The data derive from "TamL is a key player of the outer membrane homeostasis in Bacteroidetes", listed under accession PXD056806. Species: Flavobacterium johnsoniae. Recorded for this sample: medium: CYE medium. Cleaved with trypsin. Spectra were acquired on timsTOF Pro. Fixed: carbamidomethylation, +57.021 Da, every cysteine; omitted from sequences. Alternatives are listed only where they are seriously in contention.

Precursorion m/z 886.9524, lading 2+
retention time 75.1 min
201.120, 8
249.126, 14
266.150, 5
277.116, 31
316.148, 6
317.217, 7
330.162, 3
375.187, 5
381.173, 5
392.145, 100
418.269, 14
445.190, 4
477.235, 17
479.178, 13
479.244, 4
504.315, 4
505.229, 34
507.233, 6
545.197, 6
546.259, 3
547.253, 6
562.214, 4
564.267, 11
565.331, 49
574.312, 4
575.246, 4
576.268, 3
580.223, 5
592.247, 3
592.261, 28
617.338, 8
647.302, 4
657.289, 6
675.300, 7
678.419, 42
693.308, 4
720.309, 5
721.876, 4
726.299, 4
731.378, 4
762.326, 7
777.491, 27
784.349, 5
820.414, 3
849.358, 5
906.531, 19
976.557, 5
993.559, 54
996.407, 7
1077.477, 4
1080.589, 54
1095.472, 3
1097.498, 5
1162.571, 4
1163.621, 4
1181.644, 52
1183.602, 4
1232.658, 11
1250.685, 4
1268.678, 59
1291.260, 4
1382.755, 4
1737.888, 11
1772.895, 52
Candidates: {"FEDLSTSSEVLFTGIK": "confident, 99%"}
Mods: none; Precursor mass error: +1.3 ppm; Matched intensity: 80%; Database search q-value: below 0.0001; Source protein: ATP synthase subunit beta (atpD, A5FLS1); Residues: 124-139
Peak labels:
201.120, 8 (?)
249.126, 14 (a2+)
266.150, 5 (?)
277.116, 31 (b2+)
316.148, 6 (internal DLS)
317.217, 7 (y3+)
330.162, 3 (?)
375.187, 5 (?)
381.173, 5 (?)
392.145, 100 (b3+)
418.269, 14 (y4+)
445.190, 4 (internal EDLS)
477.235, 17 (a4+)
479.178, 13 (?)
479.244, 4 (?)
504.315, 4 (?)
505.229, 34 (b4+)
507.233, 6 (?)
545.197, 6 (?)
546.259, 3 (?)
547.253, 6 (?)
562.214, 4 (?)
564.267, 11 (a5+)
565.331, 49 (y5+)
574.312, 4 (?)
575.246, 4 (?)
576.268, 3 (?)
580.223, 5 (?)
592.247, 3 (?)
592.261, 28 (b5+)
617.338, 8 (?)
647.302, 4 (?)
657.289, 6 (?)
675.300, 7 (b6-H2O+)
678.419, 42 (y6+)
693.308, 4 (b6+)
720.309, 5 (?)
721.876, 4 (?)
726.299, 4 (?)
731.378, 4 (?)
762.326, 7 (b7-H2O+)
777.491, 27 (y7+)
784.349, 5 (?)
820.414, 3 (?)
849.358, 5 (b8-H2O+)
906.531, 19 (y8+)
976.557, 5 (?)
993.559, 54 (y9+)
996.407, 7 (b9+)
1077.477, 4 (b10-H2O+)
1080.589, 54 (y10+)
1095.472, 3 (b10+)
1097.498, 5 (?)
1162.571, 4 (?)
1163.621, 4 (y11-H2O+)
1181.644, 52 (y11+)
1183.602, 4 (?)
1232.658, 11 (?)
1250.685, 4 (y12-H2O+)
1268.678, 59 (y12+)
1291.260, 4 (?)
1382.755, 4 (?)
1737.888, 11 (?)
1772.895, 52 (precursor+)